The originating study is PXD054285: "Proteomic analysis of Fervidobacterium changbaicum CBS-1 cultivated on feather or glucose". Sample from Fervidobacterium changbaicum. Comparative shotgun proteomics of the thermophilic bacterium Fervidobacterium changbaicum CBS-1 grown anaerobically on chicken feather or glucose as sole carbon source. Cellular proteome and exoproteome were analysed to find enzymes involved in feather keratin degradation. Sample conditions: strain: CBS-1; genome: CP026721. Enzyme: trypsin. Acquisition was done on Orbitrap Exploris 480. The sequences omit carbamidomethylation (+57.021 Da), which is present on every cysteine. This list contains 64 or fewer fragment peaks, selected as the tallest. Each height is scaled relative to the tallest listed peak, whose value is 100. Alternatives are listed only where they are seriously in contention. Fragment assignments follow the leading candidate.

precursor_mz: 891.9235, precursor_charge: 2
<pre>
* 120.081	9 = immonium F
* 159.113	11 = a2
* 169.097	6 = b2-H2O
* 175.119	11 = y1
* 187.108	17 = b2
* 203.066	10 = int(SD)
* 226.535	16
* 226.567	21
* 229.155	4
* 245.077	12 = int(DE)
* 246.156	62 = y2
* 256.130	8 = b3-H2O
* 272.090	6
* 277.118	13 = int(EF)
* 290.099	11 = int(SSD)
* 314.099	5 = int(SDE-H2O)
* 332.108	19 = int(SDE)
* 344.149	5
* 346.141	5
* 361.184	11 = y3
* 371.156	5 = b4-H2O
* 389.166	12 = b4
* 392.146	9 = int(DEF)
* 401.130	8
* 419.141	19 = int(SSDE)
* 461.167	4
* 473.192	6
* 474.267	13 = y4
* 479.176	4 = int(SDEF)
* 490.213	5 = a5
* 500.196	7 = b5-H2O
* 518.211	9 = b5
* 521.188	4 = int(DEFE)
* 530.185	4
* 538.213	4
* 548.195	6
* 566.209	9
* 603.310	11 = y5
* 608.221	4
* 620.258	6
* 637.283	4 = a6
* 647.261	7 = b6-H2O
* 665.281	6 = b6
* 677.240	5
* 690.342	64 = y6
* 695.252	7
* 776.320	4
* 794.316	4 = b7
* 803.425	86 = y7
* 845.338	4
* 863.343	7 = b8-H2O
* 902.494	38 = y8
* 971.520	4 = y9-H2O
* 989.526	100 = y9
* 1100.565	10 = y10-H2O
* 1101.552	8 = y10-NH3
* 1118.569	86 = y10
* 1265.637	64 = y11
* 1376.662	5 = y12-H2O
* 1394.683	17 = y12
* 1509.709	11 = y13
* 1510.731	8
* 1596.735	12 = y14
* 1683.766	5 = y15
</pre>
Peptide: VSSDEFESVISELDAR
Chance of being right: 0.99
Formula: C75H119N19O31; Theoretical neutral mass: 1781.8319 Da; Mass error: +0.3 ppm; Explained intensity: 86%; Backbone bonds with an ion: 15 of 15; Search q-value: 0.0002; Source protein: SLH domain-containing protein (CBS1_07150, A0AAE5XC89); Protein's organism: Fervidobacterium changbaicum; Observed mass: 1781.832 Da; Residues whose order the peaks leave open: none